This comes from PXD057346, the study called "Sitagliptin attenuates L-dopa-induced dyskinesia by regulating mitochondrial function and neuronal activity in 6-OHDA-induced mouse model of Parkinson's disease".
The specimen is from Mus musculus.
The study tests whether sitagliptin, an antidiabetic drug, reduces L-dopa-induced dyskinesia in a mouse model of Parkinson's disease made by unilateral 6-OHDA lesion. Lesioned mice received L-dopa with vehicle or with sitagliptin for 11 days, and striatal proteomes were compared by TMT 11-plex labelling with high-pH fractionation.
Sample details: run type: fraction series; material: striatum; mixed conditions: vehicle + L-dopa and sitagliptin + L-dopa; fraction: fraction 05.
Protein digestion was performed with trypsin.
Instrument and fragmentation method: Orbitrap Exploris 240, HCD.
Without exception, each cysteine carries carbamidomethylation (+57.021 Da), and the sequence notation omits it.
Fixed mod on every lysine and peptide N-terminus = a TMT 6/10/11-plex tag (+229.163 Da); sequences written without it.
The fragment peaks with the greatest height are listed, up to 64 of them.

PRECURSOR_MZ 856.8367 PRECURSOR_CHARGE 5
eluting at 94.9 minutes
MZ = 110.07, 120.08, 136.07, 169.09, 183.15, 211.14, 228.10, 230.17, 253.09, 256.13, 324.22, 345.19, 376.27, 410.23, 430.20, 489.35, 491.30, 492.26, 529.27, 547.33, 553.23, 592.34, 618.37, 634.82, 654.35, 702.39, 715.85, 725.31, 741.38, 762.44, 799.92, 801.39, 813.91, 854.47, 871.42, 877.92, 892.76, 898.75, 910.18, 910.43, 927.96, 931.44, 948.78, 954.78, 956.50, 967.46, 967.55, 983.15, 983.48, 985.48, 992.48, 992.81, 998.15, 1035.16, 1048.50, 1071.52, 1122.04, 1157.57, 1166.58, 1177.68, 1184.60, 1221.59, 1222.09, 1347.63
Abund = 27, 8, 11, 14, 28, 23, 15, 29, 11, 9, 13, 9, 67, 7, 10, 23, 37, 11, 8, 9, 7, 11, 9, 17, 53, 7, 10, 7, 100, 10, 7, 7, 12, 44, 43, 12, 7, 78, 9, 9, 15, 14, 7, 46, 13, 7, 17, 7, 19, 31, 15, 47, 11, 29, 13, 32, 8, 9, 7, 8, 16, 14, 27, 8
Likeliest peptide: DFPIANGDRQSPVDIDTATAQHDPALQPLLISYDK (almost certain)
Modified residues: only the fixed ones
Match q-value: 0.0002
Stretches of unproven order: P3-I4, A5-S11, P12-V13, T17-A18, H22-D23, P24-A25, P28-L29
Annotated peaks:
* 110.07 = H immonium
* 120.08 = F immonium
* 136.07 = Y immonium
* 169.09 = internal PA
* 183.15 = internal PI-CO
* 211.14 = internal PI
* 230.17 = intact tag
* 253.09 = internal HD
* 324.22 = internal PLL
* 345.19 = b1
* 376.27 = y1
* 410.23 = internal PALQ
* 491.30 = y2
* 492.26 = b2
* 654.35 = y3
* 702.39 = b4
* 715.85 = b11(2+)
* 741.38 = y4
* 813.91 = b13(2+)
* 854.47 = y5
* 871.42 = b14(2+)
* 898.75 = b23(3+)
* 927.96 = b15(2+)
* 954.78 = b25(3+)
* 967.55 = y6
* 985.48 = b16(2+)
* 992.48 = b26(3+)
* 992.81 = b26(3+) iso1
* 1035.16 = b27(3+)
* 1071.52 = b18(2+)
* 1122.04 = b19(2+)
* 1157.57 = b20(2+)
* 1177.68 = y8
* 1221.59 = b21(2+)
* 1222.09 = b21(2+) iso1
* 1347.63 = b23(2+)